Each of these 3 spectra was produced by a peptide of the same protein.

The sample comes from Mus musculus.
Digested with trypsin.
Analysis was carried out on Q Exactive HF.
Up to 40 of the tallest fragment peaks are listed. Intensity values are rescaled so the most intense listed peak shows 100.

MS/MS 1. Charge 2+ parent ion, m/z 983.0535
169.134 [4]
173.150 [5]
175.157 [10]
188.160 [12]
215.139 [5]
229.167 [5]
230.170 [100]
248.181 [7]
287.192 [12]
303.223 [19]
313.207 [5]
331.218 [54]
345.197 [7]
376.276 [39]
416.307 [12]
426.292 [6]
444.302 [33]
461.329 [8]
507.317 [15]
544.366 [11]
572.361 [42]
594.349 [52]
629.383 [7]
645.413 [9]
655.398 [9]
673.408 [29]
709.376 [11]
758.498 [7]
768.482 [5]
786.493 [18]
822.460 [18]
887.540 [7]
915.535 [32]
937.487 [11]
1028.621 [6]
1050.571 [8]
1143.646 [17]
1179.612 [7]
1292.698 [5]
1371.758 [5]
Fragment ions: int(TL) 215.14; tag ion 230.17; a1+ 303.22; b1+ 331.22; y1+ 376.28; a2+ 416.31; b2-H2O+ 426.29; b2+ 444.30; y2+ 507.32; a3+ 544.37; b3+ 572.36; y3+ 594.35; a4+ 645.41; b4-H2O+ 655.40; b4+ 673.41; y4+ 709.38; a5+ 758.50; b5-H2O+ 768.48; b5+ 786.49; y5+ 822.46; a6+ 887.54; b6+ 915.54; y6+ 937.49; b7+ 1028.62; y7+ 1050.57; b8+ 1143.65; y8+ 1179.61; y9+ 1292.70; b10+ 1371.76
Hits:
1. [+229.1629]-TLQTLEIDLDSMK[+229.1629] | confident

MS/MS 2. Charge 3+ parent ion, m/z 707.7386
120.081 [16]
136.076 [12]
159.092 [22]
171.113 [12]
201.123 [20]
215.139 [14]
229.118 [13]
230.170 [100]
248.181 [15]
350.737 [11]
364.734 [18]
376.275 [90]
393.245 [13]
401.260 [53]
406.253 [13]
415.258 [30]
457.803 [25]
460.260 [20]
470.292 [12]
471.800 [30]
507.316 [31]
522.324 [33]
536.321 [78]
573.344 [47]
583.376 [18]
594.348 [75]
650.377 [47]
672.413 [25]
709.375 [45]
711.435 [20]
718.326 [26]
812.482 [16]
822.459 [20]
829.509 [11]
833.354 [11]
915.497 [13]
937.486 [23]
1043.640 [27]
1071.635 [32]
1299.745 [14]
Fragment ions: int(ID-CO) 201.12; int(TL) 215.14; int(ID) 229.12; tag ion 230.17; b4++ 364.73; y1+ 376.28; b5-H2O++ 406.25; b5++ 415.26; b2-NH3+ 470.29; b6++ 471.80; y2+ 507.32; b7++ 536.32; b3-NH3+ 583.38; y3+ 594.35; b9++ 650.38; y4+ 709.38; b4-NH3+ 711.44; b5-NH3+ 812.48; y5+ 822.46; b5+ 829.51; y6+ 937.49; a7+ 1043.64; b7+ 1071.64; b9+ 1299.75
Hits:
1. [+229.1629]-RTLQTLEIDLDSMK[+229.1629] | confident

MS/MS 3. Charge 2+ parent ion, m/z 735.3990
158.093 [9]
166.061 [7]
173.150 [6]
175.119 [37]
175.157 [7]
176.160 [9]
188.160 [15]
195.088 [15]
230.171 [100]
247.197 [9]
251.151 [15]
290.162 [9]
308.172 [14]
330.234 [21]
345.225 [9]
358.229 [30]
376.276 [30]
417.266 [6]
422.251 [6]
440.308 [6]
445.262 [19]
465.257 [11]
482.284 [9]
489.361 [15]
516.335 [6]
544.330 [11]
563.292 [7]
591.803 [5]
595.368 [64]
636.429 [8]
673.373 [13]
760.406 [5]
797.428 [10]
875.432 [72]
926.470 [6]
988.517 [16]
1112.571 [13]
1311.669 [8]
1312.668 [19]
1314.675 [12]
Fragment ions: y1-NH3+ 158.09; y1+ 175.12; int(HG) 195.09; tag ion 230.17; int(IH) 251.15; int(IHG) 308.17; a1+ 330.23; y3+ 345.23; b1+ 358.23; a2+ 417.27; b2+ 445.26; y4-NH3+ 465.26; y4+ 482.28; a3+ 516.34; b3+ 544.33; b8++ 563.29; b9++ 591.80; y5+ 595.37; b4+ 673.37; b5+ 760.41; y7+ 797.43; b6+ 875.43; y8+ 926.47; b7+ 988.52; y10+ 1112.57
Hits:
1. [+229.1629]-QSVESDIHGLR | confident

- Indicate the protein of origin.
  Keratin, type I cytoskeletal 18 (Krt18, P05784).

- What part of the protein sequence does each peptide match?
  QSVESDIHGLR (169-179), RTLQTLEIDLDSMK (294-307), TLQTLEIDLDSMK (295-307).

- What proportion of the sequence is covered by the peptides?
  Coverage 6% (25/423 residues).